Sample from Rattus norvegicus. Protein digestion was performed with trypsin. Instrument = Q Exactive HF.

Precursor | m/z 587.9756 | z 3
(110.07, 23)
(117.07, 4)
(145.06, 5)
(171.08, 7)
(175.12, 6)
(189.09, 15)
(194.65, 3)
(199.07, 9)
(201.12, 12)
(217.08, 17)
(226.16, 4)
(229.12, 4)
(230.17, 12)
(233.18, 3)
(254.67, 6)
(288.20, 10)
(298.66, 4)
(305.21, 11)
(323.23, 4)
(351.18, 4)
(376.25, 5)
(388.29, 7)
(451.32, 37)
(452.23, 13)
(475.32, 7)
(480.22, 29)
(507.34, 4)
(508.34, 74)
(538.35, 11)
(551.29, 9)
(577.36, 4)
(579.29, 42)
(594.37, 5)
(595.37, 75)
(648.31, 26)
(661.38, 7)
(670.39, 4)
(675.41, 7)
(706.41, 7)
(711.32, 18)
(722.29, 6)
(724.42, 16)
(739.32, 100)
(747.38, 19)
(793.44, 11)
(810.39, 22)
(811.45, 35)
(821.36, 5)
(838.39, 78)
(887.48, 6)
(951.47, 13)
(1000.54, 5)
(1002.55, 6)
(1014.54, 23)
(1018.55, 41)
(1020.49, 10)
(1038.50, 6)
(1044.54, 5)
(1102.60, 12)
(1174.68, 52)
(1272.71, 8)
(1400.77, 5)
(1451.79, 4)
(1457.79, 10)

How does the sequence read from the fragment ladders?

The precursor m/z of 587.9756 at charge 3+ translates to a neutral mass of 1760.905 Da.

y ions read from the C-terminal end; the starting point is water plus a proton (19.018):
y1 451.32: +432.30 = K(+304.21)
y2 508.34: +57.02 = G
y3 595.37: +87.03 = S
y4 724.42: +129.05 = E
y5 811.45: +87.03 = S
Going from the last y ion to the whole peptide (MH+): 950.46 = unidentified residues

The b series is read from the N-terminus and starts from a proton (1.007):
b2 229.12: +228.11 = a gap that could be D + L/I, or E + V, or M + P
b4 480.22: +251.10 = a gap that could be H + N
b5 579.29: +99.07 = V
b6 739.32: +160.03 = C(+57.02)
b7 838.39: +99.07 = V
b8 951.47: +113.08 = L/I
b9 1038.50: +87.03 = S

These singly charged ions give only part of the sequence: [228.11][251.10]VC[+57.0215]VLSESGK[+304.2071]. I and L are not distinguished.

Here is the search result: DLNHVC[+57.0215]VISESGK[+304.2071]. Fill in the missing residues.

228.11: DL, 228.111 by calculation
251.10: NH, 251.102 by calculation
Total: 1760.905 Da calculated, 1760.905 Da from the precursor.

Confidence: firm
Labelled peaks: 110.07 = H immonium; 117.07 = int. SG-CO; 145.06 = int. SG; 189.09 = int. SE-CO; 199.07 = int. SE-H2O; 201.12 = a2; 217.08 = int. SE; 226.16 = y1++; 229.12 = b2; 254.67 = y2++; 305.21 = tag ion; 351.18 = int. NHV; 451.32 = y1; 452.23 = a4; 480.22 = b4; 508.34 = y2; 551.29 = a5; 577.36 = y3-H2O; 579.29 = b5; 595.37 = y3; 706.41 = y4-H2O; 711.32 = a6; 722.29 = b6-NH3; 724.42 = y4; 739.32 = b6; 793.44 = y5-H2O; 810.39 = a7; 811.45 = y5; 821.36 = b7-NH3; 838.39 = b7; 951.47 = b8; 1020.49 = b9-H2O; 1038.50 = b9